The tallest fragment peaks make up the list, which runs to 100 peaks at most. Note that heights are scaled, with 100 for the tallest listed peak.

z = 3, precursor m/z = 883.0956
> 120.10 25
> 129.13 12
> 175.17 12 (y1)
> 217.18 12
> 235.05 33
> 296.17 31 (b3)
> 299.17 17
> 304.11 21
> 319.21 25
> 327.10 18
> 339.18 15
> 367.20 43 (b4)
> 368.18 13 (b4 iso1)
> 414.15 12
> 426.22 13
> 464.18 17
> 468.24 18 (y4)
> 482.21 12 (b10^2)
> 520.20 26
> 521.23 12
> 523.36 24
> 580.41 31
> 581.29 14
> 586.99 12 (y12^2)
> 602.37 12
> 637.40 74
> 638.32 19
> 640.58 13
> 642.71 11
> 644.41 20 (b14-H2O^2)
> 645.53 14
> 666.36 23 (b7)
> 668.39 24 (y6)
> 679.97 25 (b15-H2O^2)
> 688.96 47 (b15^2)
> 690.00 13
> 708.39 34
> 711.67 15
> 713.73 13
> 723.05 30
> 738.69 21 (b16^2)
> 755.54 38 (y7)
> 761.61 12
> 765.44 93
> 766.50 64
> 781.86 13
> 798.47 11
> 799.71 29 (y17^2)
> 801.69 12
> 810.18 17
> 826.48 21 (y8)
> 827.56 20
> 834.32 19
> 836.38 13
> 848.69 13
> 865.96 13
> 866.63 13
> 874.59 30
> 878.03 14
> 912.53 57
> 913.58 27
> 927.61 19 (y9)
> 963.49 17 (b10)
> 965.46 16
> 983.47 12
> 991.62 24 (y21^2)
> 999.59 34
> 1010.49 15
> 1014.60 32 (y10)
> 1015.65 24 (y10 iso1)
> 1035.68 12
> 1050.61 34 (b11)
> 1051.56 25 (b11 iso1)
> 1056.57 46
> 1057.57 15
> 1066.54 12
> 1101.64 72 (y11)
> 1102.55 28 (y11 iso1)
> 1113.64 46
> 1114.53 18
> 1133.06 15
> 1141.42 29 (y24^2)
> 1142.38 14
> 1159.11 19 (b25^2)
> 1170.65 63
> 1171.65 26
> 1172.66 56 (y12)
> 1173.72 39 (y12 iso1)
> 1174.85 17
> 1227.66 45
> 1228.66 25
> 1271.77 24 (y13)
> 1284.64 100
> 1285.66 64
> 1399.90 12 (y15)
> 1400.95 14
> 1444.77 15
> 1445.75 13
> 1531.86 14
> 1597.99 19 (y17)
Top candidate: SAHAPDSPAESPTGAVASSTASSLHVGR, 99%
Formula: C109H175N35O42
Theoretical neutral mass: 2646.2634 Da
Precursor mass error: +0.6 ppm
Explained intensity: 34%
Backbone bonds with an ion: 17 of 27
Source protein: Cyclic nucleotide-binding domain-containing protein (TGME49_295850, A0A125YQM1)
Residues: 867-894
Residues whose order the peaks leave open: S1-H3, P5-S7, P8-E10, P12-T13, G14-A15, S23-L24, V26-G27

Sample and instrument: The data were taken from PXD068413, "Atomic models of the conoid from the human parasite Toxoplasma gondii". The sample was taken from Toxoplasma gondii. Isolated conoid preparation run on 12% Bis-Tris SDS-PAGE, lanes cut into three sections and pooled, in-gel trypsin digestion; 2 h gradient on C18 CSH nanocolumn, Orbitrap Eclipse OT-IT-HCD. The protein sample was treated with trypsin for digestion. Data acquired on Orbitrap Eclipse. Fragment m/z values are accurate only to about 0.5.